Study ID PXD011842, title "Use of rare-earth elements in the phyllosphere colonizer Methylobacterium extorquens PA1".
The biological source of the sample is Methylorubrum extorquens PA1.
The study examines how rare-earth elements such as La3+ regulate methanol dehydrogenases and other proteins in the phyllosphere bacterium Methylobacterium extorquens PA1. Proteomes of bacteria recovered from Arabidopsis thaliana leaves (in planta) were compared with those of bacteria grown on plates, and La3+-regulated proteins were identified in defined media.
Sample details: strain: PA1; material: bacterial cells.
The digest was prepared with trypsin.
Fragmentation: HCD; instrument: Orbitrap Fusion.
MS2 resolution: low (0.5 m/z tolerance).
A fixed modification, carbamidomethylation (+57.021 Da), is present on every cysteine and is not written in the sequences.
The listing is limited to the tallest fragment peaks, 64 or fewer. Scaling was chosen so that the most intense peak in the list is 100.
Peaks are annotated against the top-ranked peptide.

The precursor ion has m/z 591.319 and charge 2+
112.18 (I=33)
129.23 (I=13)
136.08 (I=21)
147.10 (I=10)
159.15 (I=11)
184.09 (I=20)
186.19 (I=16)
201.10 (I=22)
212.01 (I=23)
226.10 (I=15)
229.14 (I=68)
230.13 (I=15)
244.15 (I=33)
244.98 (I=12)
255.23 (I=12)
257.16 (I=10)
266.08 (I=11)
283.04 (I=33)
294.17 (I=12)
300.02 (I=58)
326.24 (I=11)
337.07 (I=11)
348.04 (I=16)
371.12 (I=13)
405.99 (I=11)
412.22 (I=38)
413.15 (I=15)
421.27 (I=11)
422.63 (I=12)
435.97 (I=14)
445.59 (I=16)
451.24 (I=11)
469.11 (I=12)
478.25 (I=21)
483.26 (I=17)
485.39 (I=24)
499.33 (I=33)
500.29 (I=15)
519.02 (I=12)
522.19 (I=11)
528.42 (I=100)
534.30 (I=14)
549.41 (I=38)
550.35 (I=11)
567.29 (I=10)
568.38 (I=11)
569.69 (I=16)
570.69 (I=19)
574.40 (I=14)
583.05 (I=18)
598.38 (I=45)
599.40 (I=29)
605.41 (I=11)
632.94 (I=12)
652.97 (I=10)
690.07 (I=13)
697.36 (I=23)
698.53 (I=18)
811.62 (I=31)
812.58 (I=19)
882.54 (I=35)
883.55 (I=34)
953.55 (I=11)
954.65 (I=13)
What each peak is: 147.10 = y1+; 244.15 = y2+; 412.22 = y4+; 499.33 = y5+; 598.38 = y6+; 697.36 = y7+; 811.62 = y8+; 882.54 = y9+; 953.55 = y10+; 534.30 = y11++; 229.14 = b2+; 371.12 = b4+; 485.39 = b5+; 129.23 = y1-H2O+; 226.10 = y2-H2O+; 212.01 = b2-NH3+; 283.04 = b3-NH3+; 567.29 = b6-NH3+; 201.10 = a2+; 300.02 = b3+ or y6++; 413.15 = y4+ 13C; 812.58 = y8+ 13C
Sequences that fit:
1. NNAANVVSPAPK (high, 99%)
Modified residues: none | Elemental formula: C50H84N16O17 | Intensity explained: 44% | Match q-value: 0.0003 | Measured neutral mass: 1180.623 Da